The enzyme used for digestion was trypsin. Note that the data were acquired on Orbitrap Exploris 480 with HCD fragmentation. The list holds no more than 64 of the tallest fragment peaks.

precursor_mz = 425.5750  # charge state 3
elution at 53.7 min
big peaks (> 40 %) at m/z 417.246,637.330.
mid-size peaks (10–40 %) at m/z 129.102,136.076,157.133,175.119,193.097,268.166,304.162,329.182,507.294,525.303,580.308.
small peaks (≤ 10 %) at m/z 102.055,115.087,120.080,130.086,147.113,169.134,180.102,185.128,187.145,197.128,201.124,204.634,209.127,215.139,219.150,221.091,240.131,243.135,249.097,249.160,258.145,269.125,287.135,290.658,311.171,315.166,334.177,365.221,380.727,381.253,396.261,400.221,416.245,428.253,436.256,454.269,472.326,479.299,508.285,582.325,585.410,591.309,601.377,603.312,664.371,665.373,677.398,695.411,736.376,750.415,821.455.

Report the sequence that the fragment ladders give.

Precursor: m/z 425.5750; charge: 3+; neutral mass: 1273.703 Da.

Stepping through the y ions from the C-terminus, beginning from water plus a proton (19.018):
y1 175.119: +156.101 = R
y2 304.162: +129.043 = E
y3 417.246: +113.084 = L/I
y4 580.308: +163.062 = Y
y5 637.330: +57.022 = G
y6 750.415: +113.085 = L/I
y7 821.455: +71.040 = A
From the last y ion to the whole peptide (MH+): 453.26 = an open gap

b series, reading in from the N-terminus, initial value a proton (1.007):
b2 258.145: +257.138 = possibly E + K, or R + T
b4 454.269: +196.124 = possibly P + V
b5 525.303: +71.034 = A
b7 695.411: +170.108 = possibly A + V, or G + L/I

These singly charged ions give only part of the sequence: [257.138 Da][196.124 Da]ALGYLER. Leu and Ile weigh the same, so both are written L.

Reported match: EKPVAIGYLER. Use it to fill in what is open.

Gap 257.138 -> EK (257.138)
Gap 196.124 -> PV (196.121)
Whole peptide: calculated 1273.703 Da, measured 1273.703.

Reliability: almost certain, 99%
Fragment ions:
175.119	y1
304.162	y2
417.246	y3
209.127	y3++
580.308	y4
290.658	y4++
637.330	y5
750.415	y6
821.455	y7
258.145	b2
454.269	b4
525.303	b5
695.411	b7
287.135	y2-NH3
400.221	y3-NH3
436.256	b4-H2O
507.294	b5-H2O
677.398	b7-H2O
102.055	a1
157.133	AI-CO internal
169.134	PV-CO internal
185.128	AI internal
193.097	GY-CO internal
197.128	PV internal
215.139	LE-CO internal
221.091	GY internal
243.135	LE internal
268.166	PVA internal
334.177	IGY internal
381.253	PVAI internal
396.261	KPVA internal
136.076	imm. Y